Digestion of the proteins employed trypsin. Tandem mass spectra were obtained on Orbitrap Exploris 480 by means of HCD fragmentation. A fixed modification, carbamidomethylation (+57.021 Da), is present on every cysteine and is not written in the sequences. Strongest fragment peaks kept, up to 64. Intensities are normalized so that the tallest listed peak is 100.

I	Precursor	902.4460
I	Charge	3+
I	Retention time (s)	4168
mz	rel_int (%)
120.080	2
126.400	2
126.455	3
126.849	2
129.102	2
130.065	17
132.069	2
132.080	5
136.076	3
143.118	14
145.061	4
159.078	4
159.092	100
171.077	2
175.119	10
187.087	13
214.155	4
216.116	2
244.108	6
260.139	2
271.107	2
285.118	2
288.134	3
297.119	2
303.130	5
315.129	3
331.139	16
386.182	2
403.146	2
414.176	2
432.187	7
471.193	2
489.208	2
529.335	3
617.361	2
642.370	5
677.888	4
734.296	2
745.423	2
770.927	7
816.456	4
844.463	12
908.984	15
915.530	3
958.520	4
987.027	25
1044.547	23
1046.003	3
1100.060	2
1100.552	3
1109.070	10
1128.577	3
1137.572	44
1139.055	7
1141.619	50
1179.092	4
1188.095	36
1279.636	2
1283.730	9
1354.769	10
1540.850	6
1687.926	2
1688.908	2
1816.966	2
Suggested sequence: SGWTGEDGLEFWAKPEVAQSILER
Conf.: 99%
Other possibilities: none close
Modifications: none
Elemental formula: C122H181N31O39
Theoretical neutral mass: 2704.3133 Da
Bond coverage: 13 of 23
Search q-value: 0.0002
Measured neutral mass: 2704.316 Da
Order not shown by the fragments: S1-G2, L9-K14, P15-E16, S20-E23
Peak assignments:
immonium W 159.092
y10 1141.619
y20++ 1137.572
y21++ 1188.095
y17++ 987.027
y18++ 1044.547
b3 331.139
y19++ 1109.070
y1 175.119
b4 432.187
int GW 244.108
int TG 159.078
y7 816.456
y16++ 958.520
y21-H2O++ 1179.092
b2 145.061
int WT 288.134
y8 915.530
y20-H2O++ 1128.577
y19-NH3++ 1100.552
int TGED 403.146
b4-H2O 414.176
int WT-CO 260.139
y5 617.361
immonium F 120.080
y6 745.423
b5 489.208
y19-H2O++ 1100.060